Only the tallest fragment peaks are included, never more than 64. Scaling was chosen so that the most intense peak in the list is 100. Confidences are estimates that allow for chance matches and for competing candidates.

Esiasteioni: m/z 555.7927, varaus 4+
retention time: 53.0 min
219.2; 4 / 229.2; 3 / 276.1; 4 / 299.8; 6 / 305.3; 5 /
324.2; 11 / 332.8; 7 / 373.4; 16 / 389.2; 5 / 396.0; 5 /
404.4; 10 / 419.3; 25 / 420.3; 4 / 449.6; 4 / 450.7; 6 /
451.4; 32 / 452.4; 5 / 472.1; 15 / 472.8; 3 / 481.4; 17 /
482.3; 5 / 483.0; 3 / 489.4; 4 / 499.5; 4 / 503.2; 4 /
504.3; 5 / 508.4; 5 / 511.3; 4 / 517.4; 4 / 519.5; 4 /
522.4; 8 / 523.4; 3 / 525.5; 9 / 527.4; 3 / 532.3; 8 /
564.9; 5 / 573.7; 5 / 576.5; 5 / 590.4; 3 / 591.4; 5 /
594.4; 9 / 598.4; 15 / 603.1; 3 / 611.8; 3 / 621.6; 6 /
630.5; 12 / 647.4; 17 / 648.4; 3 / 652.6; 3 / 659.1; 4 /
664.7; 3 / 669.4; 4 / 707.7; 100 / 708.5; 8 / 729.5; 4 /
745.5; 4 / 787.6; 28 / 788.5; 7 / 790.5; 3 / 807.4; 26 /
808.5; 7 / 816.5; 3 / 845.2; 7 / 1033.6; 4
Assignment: (+304.21)-NLDC(+57.02)PELISEFM(+15.99)K(+304.21) - 0.99
Modified residues: an iTRAQ 8-plex tag on the N-terminus, carbamidomethylation on C4, oxidation on M12 and an iTRAQ 8-plex tag on K13; Formula: C83[13C]14H158N22[15N]2O30S2; Calculated mass: 2219.1428 Da; Precursor mass error: -0.5 ppm; Intensity explained: 64%; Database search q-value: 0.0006; Protein match: Cbx5 protein (Cbx5, B2RYU7); Protein positions: 56-68; Observed mass: 2219.142 Da
Annotated peaks: 324.2: b3++ | 373.4: y3++ | 404.4: b4++ | 419.3: b1+ | 420.3: b1+ iso1 | 451.4: y1+ | 452.4: y1+ iso1 | 481.4: y5++ | 517.4: b6++ | 532.3: b2+ | 594.4: y7++ | 598.4: y2+ | 630.5: b8++ | 647.4: b3+ | 648.4: b3+ iso1 | 659.1: y8++ | 707.7: y9++ | 745.5: y3+ | 787.6: y10++ | 807.4: b4+ | 808.5: b4+ iso1 | 1033.6: b6+

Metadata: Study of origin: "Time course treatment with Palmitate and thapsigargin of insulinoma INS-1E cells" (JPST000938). Sample source (organism): Rattus rattus. Sample conditions: material: INS-1E insulinoma cells; strain: INS-1E. Protease for the digest: trypsin. Acquisition details: instrument LTQ Orbitrap Velos, fragmentation CID. Expect fragment mass errors of up to 0.5 m/z.